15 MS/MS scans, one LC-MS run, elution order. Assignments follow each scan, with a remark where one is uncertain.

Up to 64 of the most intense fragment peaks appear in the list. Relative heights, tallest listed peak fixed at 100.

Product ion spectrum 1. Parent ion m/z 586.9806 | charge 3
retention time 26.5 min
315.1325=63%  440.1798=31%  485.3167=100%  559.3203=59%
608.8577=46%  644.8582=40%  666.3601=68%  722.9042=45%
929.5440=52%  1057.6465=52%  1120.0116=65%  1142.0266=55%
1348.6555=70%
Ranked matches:
1. NAEIDVSTNTTKPQLK | strong
Calculated mass: 1757.9159 Da | Order taken from the database: N1-E3, S7-T8, N9-K12, P13-K16
Fragment matches: 485.3167 y4; 929.5440 y8; 559.3203 y10++; 608.8577 y11++; 666.3601 y12++; 722.9042 y13++; 315.1325 b3

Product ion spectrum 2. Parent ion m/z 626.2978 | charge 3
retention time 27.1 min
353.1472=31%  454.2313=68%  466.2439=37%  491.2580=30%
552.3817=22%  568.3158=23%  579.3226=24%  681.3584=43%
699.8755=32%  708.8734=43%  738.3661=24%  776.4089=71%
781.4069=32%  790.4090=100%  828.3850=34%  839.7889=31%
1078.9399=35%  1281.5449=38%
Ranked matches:
1. LLSHQPDEEM[Oxidation]NLYSGK | strong
Calculated mass: 1875.8673 Da | Order taken from the database: L1-Q5, P6-E9, N11-L12, Y13-K16
Fragment matches: 454.2313 y4; 681.3584 y6; 828.3850 y7; 579.3226 b5; 1281.5449 y11-NH3; 466.2439 LSHQ internal

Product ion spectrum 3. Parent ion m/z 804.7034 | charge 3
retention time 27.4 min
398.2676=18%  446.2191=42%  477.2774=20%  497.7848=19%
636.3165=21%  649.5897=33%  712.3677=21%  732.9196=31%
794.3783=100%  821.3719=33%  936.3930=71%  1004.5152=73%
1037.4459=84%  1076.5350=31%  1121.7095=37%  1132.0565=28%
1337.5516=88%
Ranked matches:
1. GIHNDVTGPIAGNETDNDDSVSGK | strong
Calculated mass: 2411.0837 Da | Order taken from the database: G1-V6, T7-G8, G12-E14, N17-K24
Fragment matches: 821.3719 y8; 936.3930 y9; 1037.4459 y10; 1337.5516 y13; 636.3165 b6; 794.3783 b8; 446.2191 b9++; 1004.5152 b10

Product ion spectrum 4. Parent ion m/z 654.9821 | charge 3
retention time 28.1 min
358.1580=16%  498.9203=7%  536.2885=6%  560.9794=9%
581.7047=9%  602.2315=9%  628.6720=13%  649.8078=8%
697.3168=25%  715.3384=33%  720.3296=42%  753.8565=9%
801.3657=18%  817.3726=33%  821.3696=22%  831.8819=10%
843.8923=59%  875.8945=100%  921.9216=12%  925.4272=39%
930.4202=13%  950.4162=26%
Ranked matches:
1. LVDELEDAKETPEEM[Oxidation]AK | strong
Calculated mass: 1961.9140 Da | Order taken from the database: D3-E4, E6-K9, P12-K17
Fragment matches: 720.3296 y6; 821.3696 y7; 950.4162 y8; 697.3168 y12++; 753.8565 y13++; 875.8945 y15++; 925.4272 y16++; 843.8923 y15-CH4SO++

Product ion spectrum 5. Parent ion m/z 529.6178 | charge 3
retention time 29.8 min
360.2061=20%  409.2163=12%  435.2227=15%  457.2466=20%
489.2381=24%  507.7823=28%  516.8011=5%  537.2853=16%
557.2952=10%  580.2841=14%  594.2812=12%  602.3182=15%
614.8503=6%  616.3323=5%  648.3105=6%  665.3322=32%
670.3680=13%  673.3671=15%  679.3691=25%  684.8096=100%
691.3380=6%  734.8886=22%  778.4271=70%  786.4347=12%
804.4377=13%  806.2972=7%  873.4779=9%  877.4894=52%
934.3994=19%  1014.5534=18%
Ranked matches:
1. TQETLHVLQQAYR | very strong
Calculated mass: 1585.8213 Da | Order taken from the database: T1-Q2, T4-L5, A11-R13
Fragment matches: 409.2163 y3; 537.2853 y4; 665.3322 y5; 778.4271 y6; 877.4894 y7; 1014.5534 y8; 507.7823 y8++; 614.8503 y10++; 679.3691 y11++; 648.3105 y5-NH3; 670.3680 y11-H2O++; 734.8886 y12-NH3++; 616.3323 b11-H2O++

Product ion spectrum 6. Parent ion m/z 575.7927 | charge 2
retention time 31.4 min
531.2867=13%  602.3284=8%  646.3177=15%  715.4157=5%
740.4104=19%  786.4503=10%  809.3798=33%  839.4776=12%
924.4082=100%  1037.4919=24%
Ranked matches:
1. LLDYDENIR | very strong
Calculated mass: 1149.5666 Da | Order taken from the database: E6-R9
Fragment matches: 531.2867 y4; 646.3177 y5; 809.3798 y6; 924.4082 y7; 1037.4919 y8

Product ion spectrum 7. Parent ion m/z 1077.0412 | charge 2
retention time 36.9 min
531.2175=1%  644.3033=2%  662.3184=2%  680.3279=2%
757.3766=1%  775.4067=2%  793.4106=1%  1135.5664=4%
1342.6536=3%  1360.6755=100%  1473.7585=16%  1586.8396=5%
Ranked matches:
1. SQYSTLLPQGSESTLTDAVR | weak
Fragment matches: 1135.5664 y11; 1360.6755 y13; 1473.7585 y14; 1586.8396 y15; 680.3279 b6; 793.4106 b7; 1342.6536 y13-H2O; 662.3184 b6-H2O; 775.4067 b7-H2O

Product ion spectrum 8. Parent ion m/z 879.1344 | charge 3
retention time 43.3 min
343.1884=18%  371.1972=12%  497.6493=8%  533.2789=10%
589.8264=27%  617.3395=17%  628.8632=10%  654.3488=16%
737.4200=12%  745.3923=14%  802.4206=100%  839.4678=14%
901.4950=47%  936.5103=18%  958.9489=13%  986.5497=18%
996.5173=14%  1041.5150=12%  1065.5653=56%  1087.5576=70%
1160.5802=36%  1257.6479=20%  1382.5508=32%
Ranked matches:
1. VPVVNVEAQELEAGLWVGQSAANVR | strong
Calculated mass: 2634.3766 Da | Order taken from the database: V1-E7, A8-Q9, L11-A13, G14-L15, S20-R25
Fragment matches: 617.3395 y6; 745.3923 y7; 802.4206 y8; 901.4950 y9; 1087.5576 y10; 1257.6479 y12; 737.4200 b7; 936.5103 b9; 1065.5653 b10; 371.1972 y3-NH3

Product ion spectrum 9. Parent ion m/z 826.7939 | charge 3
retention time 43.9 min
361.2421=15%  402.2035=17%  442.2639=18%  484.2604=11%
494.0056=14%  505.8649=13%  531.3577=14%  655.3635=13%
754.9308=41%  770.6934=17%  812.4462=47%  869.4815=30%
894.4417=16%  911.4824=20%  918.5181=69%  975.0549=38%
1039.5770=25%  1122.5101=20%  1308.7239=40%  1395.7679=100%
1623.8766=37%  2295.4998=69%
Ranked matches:
1. NSVTQIVLDLSGQNEHLVVATLK | strong
Calculated mass: 2477.3490 Da | Order taken from the database: N1-T4, V7-L8, G12-V18, V19-A20, T21-K23
Fragment matches: 361.2421 y3; 531.3577 y5; 1308.7239 y12; 1395.7679 y13; 754.9308 y14++; 1623.8766 y15; 812.4462 y15++; 918.5181 y17++; 975.0549 y18++; 402.2035 b4

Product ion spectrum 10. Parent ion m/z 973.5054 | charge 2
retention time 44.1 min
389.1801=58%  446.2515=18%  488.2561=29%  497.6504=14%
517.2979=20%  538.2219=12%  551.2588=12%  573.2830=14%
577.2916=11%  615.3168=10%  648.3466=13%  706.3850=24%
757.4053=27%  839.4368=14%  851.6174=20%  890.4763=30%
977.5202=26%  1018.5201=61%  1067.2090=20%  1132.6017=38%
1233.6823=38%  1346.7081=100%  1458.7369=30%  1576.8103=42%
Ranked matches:
1. LEQTQNTIQELMAELGK | strong
Calculated mass: 1944.9826 Da | Order taken from the database: L1-Q5, N6-I8, E10-L11, A13-K17
Fragment matches: 517.2979 y5; 648.3466 y6; 890.4763 y8; 1018.5201 y9; 1346.7081 y12

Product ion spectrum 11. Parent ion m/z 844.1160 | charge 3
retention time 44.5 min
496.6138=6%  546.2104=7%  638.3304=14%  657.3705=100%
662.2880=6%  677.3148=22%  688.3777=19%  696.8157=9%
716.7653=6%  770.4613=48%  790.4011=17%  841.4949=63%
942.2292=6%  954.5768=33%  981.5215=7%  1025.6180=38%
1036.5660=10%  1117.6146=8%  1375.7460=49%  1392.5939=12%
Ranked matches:
1. TAFEDLIGSGEANSLALALPQGTVR | strong
Calculated mass: 2529.3075 Da | Order taken from the database: T1-L6, G8-L15, P20-R25
Fragment matches: 657.3705 y6; 770.4613 y7; 841.4949 y8; 954.5768 y9; 1025.6180 y10; 677.3148 b6; 790.4011 b7

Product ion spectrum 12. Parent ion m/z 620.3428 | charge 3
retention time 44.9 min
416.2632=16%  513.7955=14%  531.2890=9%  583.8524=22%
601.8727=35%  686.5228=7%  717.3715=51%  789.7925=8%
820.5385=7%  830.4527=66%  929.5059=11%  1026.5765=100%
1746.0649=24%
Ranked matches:
1. IFSTEGVVPVLWDQLR | strong
Calculated mass: 1857.9989 Da | Order taken from the database: I1-V8, P9-V10, Q14-R16
Fragment matches: 416.2632 y3; 531.2890 y4; 717.3715 y5; 830.4527 y6; 1026.5765 y8; 513.7955 y8++

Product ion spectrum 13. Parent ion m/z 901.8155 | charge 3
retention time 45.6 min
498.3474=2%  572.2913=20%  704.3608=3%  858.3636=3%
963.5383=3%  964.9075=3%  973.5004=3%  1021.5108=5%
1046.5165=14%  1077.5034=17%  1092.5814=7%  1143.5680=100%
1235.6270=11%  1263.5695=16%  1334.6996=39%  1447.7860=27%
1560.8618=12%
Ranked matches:
1. VIDVTALQHDLELLPGGDLTEIGER | strong
Calculated mass: 2702.4127 Da | Order taken from the database: V1-D10, L11-E12, G16-L19, T20-R25
Fragment matches: 704.3608 y6; 1046.5165 y10; 1143.5680 y11; 572.2913 y11++; 1092.5814 b10; 1334.6996 b12; 1447.7860 b13; 1560.8618 b14

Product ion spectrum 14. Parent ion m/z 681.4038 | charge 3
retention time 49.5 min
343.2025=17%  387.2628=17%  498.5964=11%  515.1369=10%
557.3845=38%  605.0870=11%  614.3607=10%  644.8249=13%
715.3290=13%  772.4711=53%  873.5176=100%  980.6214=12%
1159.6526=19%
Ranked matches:
1. LGSIVSGIIDTITSQAVIVR | weak
Fragment matches: 557.3845 y5; 772.4711 y7; 873.5176 y8; 614.3607 b7

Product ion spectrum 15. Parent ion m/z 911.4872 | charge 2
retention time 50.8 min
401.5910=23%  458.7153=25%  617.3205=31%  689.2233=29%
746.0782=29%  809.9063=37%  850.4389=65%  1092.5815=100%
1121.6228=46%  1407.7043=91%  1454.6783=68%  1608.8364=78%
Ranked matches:
1. ITSISDIIEGFASEALR | strong
Calculated mass: 1820.9520 Da | Order taken from the database: I1-I4, S5-D6, I8-E9, G10-R17
Fragment matches: 850.4389 y8; 1092.5815 y10; 1407.7043 y13; 617.3205 b6

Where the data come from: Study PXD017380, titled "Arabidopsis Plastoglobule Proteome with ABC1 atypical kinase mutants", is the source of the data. Source organism: Arabidopsis thaliana. Experimental condition: strain: Col-0; time: 2.5 weeks growth; medium: soil, 16 hour photoperiod. Digestion: trypsin. Mass spectrometer: Q Exactive.